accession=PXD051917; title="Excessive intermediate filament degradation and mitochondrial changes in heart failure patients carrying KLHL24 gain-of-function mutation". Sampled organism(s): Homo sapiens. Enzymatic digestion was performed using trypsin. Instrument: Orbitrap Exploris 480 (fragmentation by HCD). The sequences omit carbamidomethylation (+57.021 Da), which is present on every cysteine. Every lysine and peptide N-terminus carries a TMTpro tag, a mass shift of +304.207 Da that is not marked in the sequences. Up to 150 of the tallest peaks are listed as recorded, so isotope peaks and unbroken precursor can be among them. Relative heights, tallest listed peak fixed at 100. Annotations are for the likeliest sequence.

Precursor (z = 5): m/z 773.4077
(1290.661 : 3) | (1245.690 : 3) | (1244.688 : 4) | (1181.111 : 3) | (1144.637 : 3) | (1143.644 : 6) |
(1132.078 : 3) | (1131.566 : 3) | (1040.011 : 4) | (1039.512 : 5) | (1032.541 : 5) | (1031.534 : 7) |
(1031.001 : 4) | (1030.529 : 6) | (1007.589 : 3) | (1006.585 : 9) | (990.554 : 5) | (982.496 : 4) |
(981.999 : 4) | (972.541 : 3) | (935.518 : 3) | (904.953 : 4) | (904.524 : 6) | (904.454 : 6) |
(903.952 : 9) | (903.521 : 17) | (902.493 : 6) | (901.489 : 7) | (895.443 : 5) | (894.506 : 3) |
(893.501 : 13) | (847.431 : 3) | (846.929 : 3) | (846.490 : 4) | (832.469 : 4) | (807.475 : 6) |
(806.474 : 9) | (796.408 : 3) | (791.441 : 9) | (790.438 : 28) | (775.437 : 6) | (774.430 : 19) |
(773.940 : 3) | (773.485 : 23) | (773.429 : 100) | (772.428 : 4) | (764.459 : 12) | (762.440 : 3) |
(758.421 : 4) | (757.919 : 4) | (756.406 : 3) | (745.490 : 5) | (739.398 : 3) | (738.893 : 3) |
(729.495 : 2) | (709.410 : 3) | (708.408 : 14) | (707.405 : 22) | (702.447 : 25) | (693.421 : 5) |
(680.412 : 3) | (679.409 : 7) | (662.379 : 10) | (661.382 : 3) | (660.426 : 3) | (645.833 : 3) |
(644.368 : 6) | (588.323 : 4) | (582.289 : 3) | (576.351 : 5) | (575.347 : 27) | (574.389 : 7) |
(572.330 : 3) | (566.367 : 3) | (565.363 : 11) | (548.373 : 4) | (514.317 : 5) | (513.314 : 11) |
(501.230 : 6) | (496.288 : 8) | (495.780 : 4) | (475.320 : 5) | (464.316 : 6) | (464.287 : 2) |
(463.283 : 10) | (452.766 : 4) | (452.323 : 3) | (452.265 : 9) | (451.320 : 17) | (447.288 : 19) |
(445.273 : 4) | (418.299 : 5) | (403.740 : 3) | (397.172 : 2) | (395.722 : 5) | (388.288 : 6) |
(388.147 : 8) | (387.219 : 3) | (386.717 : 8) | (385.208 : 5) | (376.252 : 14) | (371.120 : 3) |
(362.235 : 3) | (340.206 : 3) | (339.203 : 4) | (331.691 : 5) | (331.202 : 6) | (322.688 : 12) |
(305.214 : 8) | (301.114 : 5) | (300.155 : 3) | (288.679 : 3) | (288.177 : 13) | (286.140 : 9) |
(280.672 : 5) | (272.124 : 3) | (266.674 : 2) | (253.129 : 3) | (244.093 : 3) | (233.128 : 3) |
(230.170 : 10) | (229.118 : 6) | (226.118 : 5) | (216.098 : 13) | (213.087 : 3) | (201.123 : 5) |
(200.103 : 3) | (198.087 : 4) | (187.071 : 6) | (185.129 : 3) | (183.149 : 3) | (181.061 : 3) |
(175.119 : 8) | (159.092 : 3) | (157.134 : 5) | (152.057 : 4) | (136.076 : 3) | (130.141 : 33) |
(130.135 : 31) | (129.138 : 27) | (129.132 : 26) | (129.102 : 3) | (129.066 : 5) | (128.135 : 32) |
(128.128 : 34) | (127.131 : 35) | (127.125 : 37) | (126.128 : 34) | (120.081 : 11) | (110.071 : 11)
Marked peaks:
110.071,imm. H
126.128,tag reporter
127.125,tag reporter
127.131,tag reporter
128.128,tag reporter
128.135,tag reporter
129.132,tag reporter
129.138,tag reporter
130.135,tag reporter
130.141,tag reporter
272.124,int DGV
286.140,int GDL
300.155,int AID
301.114,int QGD
305.214,cleaved tag
376.252,b1
385.208,int GDLV
388.147,int SQGD
447.288,b2
451.320,y1
452.323,y1 iso1
565.363,y2
566.367,y2 iso1
572.330,y7²⁺
575.347,b3
576.351,b3 iso1
644.368,b4-H2O
662.379,b4
693.421,y3
738.893,y10²⁺
739.398,y10²⁺ iso1
762.440,a5
764.459,y4
790.438,b5
791.441,b5 iso1
796.408,y11²⁺
846.929,y12²⁺
847.431,y12²⁺ iso1
893.501,y5
894.506,y5 iso1
895.443,y13-NH3²⁺
903.521,b6
903.952,y13²⁺
904.454,y13²⁺ iso1
904.524,b6 iso1
904.953,y13²⁺ iso2
972.541,b7-H2O
981.999,y15²⁺
982.496,y15²⁺ iso1
990.554,b7
1006.585,y6
1007.589,y6 iso1
1031.001,y16-NH3²⁺
1039.512,y16²⁺
1040.011,y16²⁺ iso1
1131.566,y18²⁺
1143.644,y7
1181.111,y19²⁺
1244.688,y8
1245.690,y8 iso1
1290.661,b10
Putative peptide: AAQSQLSQGDLVVAIDGVNTDTMTHLEAQNK - 0.99
Modified residues: only the fixed ones | Protein: LIM domain-binding protein 3 (LDB3, O75112) | Taxon: Homo sapiens | Neutral mass: 3862.002 Da
Likely also present: ASPFVEGEDAQFTCTIEGAPYPQIR, 4+, precursor 772.63. Ions: y1 175.119, b2 463.283, y4 513.314, b4 707.405, y6 773.429, b5 806.474, y8 901.489, b6 935.518, y9 1030.529